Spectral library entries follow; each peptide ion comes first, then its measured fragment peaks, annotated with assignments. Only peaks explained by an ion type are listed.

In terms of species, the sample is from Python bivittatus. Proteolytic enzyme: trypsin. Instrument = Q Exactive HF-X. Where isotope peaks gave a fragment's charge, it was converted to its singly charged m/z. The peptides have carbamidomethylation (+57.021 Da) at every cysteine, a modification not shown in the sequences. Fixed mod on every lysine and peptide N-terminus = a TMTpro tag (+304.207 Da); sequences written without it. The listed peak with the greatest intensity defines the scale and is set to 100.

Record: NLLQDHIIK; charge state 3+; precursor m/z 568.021
110.072|100 immonium H
223.155|9 int. HI-CO
225.098|15 int. DH-CO
244.093|6 int. QD
251.150|5 int. HI
253.093|8 int. DH
305.214|8 tag ion
366.177|3 int. DHI
381.152|3 int. QDH
419.257|20 b1+
451.320|47 y1+
494.235|2 int. LQDH
504.346|8 a2+
532.342|45 b2+
564.404|82 y2+
617.431|4 a3+
645.426|34 b3+
677.488|26 y3+
773.483|22 b4+
814.548|11 y4+
871.486|5 b5-NH3+
888.511|86 b5+
929.575|5 y5+
997.575|44 a6+
1025.570|44 b6+
1057.630|2 y6+
1110.658|5 a7+
1138.655|7 b7+
1251.743|3 b8+
1702.049|9 parent+
Est. probability: 99%

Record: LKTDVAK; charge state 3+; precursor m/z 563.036
305.214|33 tag ion
390.303|16 a1+
418.298|32 b1+
451.320|36 y1+
522.357|37 y2+
621.426|48 y3+
649.384|4 int. KTD
736.453|17 y4+
837.501|33 y5+
850.600|13 b2+
951.647|6 b3+
1066.675|100 b4+
1165.744|18 b5+
1236.780|22 b6+
1269.802|20 y6+
Est. probability: 99%

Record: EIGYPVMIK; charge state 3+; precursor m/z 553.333
136.076|43 immonium Y
169.134|23 int. PV-CO
197.129|18 int. PV
282.705|1 y2++
305.214|10 tag ion
328.169|5 int. PVM
406.262|100 a1+
434.257|15 b1+
451.320|55 y1+
519.347|2 a2+
547.341|9 b2+
564.404|34 y2+
586.352|1 b3-H2O+
604.363|61 b3+
695.445|36 y3+
739.431|26 a4+
749.416|3 b4-H2O+
767.426|89 b4+
794.513|8 y4+
864.478|4 b5+
891.565|3 y5+
935.550|4 a6+
963.547|13 b6+
1094.588|2 b7+
Est. probability: 99%